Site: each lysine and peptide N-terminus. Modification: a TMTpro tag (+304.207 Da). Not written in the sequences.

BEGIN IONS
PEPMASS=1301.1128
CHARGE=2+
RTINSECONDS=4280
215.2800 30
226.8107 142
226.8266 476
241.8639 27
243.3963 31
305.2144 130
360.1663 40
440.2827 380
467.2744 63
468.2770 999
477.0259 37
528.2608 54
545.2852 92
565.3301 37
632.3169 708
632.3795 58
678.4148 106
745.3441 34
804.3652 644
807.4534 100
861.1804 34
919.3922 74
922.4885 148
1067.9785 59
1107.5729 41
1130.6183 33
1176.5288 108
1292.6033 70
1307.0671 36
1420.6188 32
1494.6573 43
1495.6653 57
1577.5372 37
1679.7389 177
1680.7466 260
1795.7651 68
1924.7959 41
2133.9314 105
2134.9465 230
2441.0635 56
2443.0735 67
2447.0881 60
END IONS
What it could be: {"YPLEDGQGNFGSIDGDSPAAMR": 0.99}
Error: -1.0 ppm | Share of listed intensity explained: 76% | Source protein: DNA gyrase subunit A (gyrA, Q6MRR7) | Location: 102-123 | Species: Bdellovibrio bacteriovorus
Ion assignments: tag ion (305.2144) | y3-NH3 (360.1663) | a1 (440.2827) | b1 (468.2770) | y5-NH3 (528.2608) | y5 (545.2852) | b2 (565.3301) | y6 (632.3169) | b3 (678.4148) | y8 (804.3652) | b4 (807.4534) | y9 (919.3922) | b5 (922.4885) | y12 (1176.5288) | precursor-NH3++ (1292.6033) | y14-NH3 (1420.6188) | y15 (1494.6573) | y15 M+1 (1495.6653) | y17 (1679.7389) | y17 M+1 (1680.7466) | y21 (2133.9314) | y21 M+1 (2134.9465)

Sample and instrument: The origin of the sample is Bdellovibrio bacteriovorus HD100. Sample conditions: strain: HD100 and K-12 MG1655; material: cell pellet; genotype: wild type; medium: Ca/HEPES buffer. Proteolysis was carried out with trypsin. Note that the instrument was Orbitrap Fusion Lumos.